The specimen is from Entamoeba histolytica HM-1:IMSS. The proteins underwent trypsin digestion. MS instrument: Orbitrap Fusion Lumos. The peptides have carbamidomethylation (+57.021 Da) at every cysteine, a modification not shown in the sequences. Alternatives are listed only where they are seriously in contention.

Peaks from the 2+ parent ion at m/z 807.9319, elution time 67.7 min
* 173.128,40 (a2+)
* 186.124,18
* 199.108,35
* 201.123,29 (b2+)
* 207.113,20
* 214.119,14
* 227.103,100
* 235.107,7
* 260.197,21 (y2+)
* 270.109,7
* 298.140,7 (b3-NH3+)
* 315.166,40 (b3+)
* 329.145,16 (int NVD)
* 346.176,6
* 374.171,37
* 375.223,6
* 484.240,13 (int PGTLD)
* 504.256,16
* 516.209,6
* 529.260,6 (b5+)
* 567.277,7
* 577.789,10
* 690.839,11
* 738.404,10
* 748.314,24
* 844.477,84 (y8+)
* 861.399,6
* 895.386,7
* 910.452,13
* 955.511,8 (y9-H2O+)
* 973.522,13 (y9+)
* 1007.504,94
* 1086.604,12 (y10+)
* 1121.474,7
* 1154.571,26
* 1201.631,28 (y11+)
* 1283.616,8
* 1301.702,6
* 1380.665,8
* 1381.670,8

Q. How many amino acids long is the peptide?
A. Number of residues: 15.

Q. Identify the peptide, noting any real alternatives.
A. SINVDLEPGTLDTIK 98%
Apparently also in the isolation window: YAPEFPGDYTVDIK [z=2] - 235.107 b2+ | 375.223 y3+ | 738.404 y6+ | 910.452 y8+ | 1007.504 y9+ | 1154.571 y10+ | 1283.616 y11+ | 1380.665 y12+